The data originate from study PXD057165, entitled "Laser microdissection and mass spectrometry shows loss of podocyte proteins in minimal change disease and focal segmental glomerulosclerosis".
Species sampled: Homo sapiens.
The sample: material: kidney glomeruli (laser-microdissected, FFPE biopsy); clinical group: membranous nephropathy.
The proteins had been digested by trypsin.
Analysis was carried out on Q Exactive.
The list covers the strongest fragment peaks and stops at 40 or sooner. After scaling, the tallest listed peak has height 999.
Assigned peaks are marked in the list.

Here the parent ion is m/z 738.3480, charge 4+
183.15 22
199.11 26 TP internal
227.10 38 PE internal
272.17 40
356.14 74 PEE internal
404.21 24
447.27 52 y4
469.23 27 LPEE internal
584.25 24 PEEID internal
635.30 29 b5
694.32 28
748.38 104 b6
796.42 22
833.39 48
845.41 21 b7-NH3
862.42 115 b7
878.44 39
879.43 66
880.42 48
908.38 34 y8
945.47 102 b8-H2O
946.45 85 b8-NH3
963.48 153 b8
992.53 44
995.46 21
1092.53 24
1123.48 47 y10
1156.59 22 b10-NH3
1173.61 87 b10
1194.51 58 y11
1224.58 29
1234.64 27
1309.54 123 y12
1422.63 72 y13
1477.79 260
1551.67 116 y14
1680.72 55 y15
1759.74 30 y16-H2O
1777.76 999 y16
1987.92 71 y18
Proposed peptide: KLDDYLNTPLPEEIDANTC(cam)GEDKGSR
Reliability: secure
Alternative assignments: none in contention
Mods: carbamidomethylation on C19; Molecular formula: C123H196N34O48S; Matched intensity: 78%; Cleavages seen: 13 of 25; Source protein: Chloride intracellular channel protein 5 (CLIC5, Q9NZA1); Location: 306-331; Species: Homo sapiens